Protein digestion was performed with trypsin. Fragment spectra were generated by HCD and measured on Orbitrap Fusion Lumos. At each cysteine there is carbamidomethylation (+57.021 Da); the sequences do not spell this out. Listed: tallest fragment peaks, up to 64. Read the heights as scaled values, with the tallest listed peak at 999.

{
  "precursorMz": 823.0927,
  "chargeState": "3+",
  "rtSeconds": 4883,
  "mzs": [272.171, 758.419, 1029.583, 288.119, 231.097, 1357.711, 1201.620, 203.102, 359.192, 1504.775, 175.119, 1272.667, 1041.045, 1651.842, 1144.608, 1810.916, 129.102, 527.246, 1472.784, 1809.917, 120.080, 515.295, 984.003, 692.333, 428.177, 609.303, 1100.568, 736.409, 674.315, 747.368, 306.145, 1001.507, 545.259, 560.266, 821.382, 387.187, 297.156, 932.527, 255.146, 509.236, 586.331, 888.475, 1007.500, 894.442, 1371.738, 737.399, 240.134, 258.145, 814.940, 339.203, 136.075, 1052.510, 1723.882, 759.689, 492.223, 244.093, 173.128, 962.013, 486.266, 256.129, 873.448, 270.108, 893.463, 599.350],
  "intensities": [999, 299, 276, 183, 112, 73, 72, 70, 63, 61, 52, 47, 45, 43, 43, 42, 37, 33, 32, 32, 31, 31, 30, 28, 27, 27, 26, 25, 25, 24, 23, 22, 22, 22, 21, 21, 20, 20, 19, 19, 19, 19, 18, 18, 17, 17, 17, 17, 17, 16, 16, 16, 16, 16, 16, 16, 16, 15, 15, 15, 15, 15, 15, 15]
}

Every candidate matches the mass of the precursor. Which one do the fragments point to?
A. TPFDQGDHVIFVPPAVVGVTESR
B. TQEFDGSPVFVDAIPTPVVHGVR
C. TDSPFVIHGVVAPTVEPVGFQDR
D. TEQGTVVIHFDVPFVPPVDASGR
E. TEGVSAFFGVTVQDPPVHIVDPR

Pick E, TEGVSAFFGVTVQDPPVHIVDPR. Matched b and y fragment ions: 1 for A, 1 for B, 1 for C, 2 for D and 20 for E.

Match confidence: near certain
Peak assignments:
ion	m/z
immonium F	120.080
y1	175.119
a2	203.102
b2	231.097
int VSA-H2O	240.134
int QD	244.093
y2-NH3	255.146
int VSA	258.145
b3-H2O	270.108
y2	272.171
b3	288.119
int SAF	306.145
a4	359.192
b4	387.187
y4	486.266
y9²⁺	515.295
b6-H2O	527.246
b6	545.259
y5	599.350
b7-H2O	674.315
y6	736.409
y15²⁺	814.940
b8-H2O	821.382
y16²⁺	888.475
y8	932.527
y17²⁺	962.013
y9	1029.583
b20²⁺	1041.045
y10	1144.608
y11	1272.667
y12	1371.738
y13	1472.784